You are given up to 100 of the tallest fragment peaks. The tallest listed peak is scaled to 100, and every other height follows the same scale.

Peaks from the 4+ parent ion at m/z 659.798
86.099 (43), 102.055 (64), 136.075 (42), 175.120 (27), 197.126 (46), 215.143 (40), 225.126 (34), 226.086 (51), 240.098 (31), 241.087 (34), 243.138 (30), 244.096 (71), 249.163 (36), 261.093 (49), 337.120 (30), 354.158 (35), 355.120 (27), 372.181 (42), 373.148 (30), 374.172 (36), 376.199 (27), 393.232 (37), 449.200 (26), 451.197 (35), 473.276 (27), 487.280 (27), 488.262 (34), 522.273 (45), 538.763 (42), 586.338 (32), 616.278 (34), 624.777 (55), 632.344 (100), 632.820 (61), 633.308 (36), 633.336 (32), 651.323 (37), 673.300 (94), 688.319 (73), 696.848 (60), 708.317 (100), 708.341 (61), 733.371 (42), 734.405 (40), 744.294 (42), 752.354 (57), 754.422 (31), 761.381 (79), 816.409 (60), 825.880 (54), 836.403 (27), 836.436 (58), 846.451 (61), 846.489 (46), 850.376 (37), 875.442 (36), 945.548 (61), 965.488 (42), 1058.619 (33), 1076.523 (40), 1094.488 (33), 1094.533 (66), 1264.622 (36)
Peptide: ELENEENQEEQGLEEKGEEFAR, 99%
Molecular formula: C108H166N30O47
Monoisotopic mass: 2635.1522 Da
Intensity explained: 51%
Bonds covered: 16 of 21
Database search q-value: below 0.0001
Source protein: Protein NOXP20 (FAM114A1, Q8IWE2)
Protein's organism: Homo sapiens
Measured neutral mass: 2635.163 Da
Order taken from the database: N4-E6, N7-Q8, G12-L13, F20-A21
Peak identities: imm(L/I) at 86.099 | a1 at 102.055 | y1 at 175.120 | y3++ at 197.126 | a2 at 215.143 | b2-H2O at 225.126 | EN-H2O internal at 226.086 | b2 at 243.138 | EN internal at 244.096 | b3-H2O at 354.158 | b3 at 372.181 | y3-NH3 at 376.199 | y3 at 393.232 | y4 at 522.273 | y9-H2O++ at 538.763 | y11++ at 632.820 | y5-H2O at 633.308 | y5 at 651.323 | y12-NH3++ at 688.319 | y12++ at 696.848 | y6 at 708.341 | b6 at 744.294 | y13-H2O++ at 752.354 | y13++ at 761.381 | y14++ at 825.880 | y21+++ at 836.403 | y7 at 836.436 | y8 at 965.488 | y9-H2O at 1076.523 | y9 at 1094.533 | y11 at 1264.622

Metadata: Sample organism: Homo sapiens. Sample details: strain: TIG-120; material: dermal fibroblast cells. The digestion used trypsin. Spectra were acquired on TripleTOF 5600.